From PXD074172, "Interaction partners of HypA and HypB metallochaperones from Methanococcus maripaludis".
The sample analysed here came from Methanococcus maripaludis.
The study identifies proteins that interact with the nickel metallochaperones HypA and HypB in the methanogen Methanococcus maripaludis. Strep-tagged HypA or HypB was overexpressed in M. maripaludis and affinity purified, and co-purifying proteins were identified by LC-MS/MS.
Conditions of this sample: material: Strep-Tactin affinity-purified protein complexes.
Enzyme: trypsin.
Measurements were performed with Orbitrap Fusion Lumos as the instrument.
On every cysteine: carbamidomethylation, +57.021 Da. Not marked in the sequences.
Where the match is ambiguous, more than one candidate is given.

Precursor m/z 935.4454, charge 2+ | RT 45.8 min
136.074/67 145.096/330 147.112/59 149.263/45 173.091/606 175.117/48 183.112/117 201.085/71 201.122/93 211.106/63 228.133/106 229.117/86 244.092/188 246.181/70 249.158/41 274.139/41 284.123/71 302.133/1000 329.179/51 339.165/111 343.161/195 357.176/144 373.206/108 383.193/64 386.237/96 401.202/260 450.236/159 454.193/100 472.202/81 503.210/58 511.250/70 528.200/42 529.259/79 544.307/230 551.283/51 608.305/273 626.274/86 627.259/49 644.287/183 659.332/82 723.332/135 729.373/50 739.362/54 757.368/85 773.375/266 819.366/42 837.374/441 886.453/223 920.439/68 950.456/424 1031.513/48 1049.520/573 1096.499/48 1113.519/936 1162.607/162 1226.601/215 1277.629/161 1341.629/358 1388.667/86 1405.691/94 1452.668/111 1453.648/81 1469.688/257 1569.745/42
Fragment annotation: 302.133 [b3], 1113.519 [y10], 173.091 [b2], 1049.520 [y10-CH4SO], 837.374 [y8], 950.456 [y9], 1341.629 [y12], 145.096 [a2], 608.305 [y6], 773.375 [y8-CH4SO], 401.202 [b4], 1469.688 [y13], 544.307 [y6-CH4SO], 886.453 [y9-CH4SO], 1226.601 [y11], 343.161 [int. VQD], 244.092 [int. QD], 644.287 [b6], 1162.607 [y11-CH4SO], 1277.629 [y12-CH4SO], 450.236 [y4], 357.176 [int. EVQ], 723.332 [y7], 1452.668 [y13-NH3], 339.165 [int. EVQ-H2O], 373.206 [a4], 228.133 [int. VQ], 386.237 [y4-CH4SO], 1405.691 [y13-CH4SO], 201.122 [int. EV-CO], 626.274 [b6-H2O], 229.117 [int. EV], 757.368 [b7], 659.332 [y7-CH4SO], 472.202 [int. EVQD], 529.259 [b5], 284.123 [b3-H2O], 201.085 [int. AE], 511.250 [b5-H2O], 246.181 [y2], 920.439 [b8], 136.074 [Imm-Y], 383.193 [b4-H2O], 211.106 [int. EV-H2O], 147.112 [y1], 739.362 [b7-H2O], 551.283 [y5], 729.373 [a7], 627.259 [b6-NH3], 1096.499 [y10-NH3], 819.366 [y8-H2O], 274.139 [a3]
Best match: TAEVQDIYINDGTGM(+15.99)VK (low, 50%); else TAEVQDIYLNDGTGM(+15.99)VK (low, 50%)